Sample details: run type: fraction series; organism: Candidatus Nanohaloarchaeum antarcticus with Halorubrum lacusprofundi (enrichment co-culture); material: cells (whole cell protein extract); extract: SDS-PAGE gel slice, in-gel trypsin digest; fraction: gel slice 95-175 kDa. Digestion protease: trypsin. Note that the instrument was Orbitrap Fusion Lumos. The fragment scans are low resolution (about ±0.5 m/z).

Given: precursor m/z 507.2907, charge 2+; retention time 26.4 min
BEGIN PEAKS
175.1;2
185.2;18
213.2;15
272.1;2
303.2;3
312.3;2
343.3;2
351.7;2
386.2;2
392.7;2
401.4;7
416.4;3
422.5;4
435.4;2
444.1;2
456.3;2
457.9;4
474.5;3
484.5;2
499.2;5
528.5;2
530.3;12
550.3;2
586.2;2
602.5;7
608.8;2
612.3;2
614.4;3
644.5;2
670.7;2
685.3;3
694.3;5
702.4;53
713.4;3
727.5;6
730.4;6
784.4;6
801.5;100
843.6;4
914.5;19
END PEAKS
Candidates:
  VLVD(+57.02)NLQR (prob. 0.90)
Modifications: carbamidomethylation on D4
Calculated mass: 1012.5665 Da
Precursor mass error: +0.3 ppm
Neutral mass: 1012.567 Da
Peaks accounted for: y(6) 801.5; y(5) 702.4; y(7) 914.5; a(2) 185.2; b(2) 213.2; y(4) 530.3; y(6)++ 401.4; y(6)-NH3 784.4; b(6)-NH3 694.3; y(7)++ 457.9; y(5)-NH3 685.3; y(2) 303.2; y(3) 416.4; y(1) 175.1; b(3) 312.3